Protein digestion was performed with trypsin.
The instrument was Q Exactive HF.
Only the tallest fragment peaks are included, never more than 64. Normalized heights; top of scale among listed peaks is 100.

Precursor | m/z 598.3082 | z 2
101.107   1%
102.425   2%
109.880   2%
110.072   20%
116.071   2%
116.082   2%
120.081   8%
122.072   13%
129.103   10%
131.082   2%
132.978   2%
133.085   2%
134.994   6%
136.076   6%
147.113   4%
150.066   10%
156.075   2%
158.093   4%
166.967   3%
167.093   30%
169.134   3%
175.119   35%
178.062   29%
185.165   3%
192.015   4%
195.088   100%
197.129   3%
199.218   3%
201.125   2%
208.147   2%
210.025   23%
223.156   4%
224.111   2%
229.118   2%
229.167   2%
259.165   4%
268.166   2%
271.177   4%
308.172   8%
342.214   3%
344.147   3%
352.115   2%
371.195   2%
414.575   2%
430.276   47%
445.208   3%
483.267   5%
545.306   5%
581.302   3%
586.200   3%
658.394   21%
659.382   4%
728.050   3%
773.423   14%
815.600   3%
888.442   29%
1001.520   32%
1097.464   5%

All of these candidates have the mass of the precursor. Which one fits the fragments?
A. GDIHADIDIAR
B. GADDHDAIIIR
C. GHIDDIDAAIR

Selected: C, GHIDDIDAAIR.

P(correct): 99%
Ion assignments:
175.119  y1 +R
430.276  y4 +AAI
545.306  y5 +D
658.394  y6 +I
773.423  y7 +D
888.442  y8 +D
1001.520  y9 +I
195.088  b2 +GH
308.172  b3 +I
158.093  y1-17
271.177  y2-17
342.214  y3-17
167.093  a2
201.125  ID-28 internal
229.118  ID internal
344.147  IDD internal
371.195  IDAA internal
110.072  imm(H)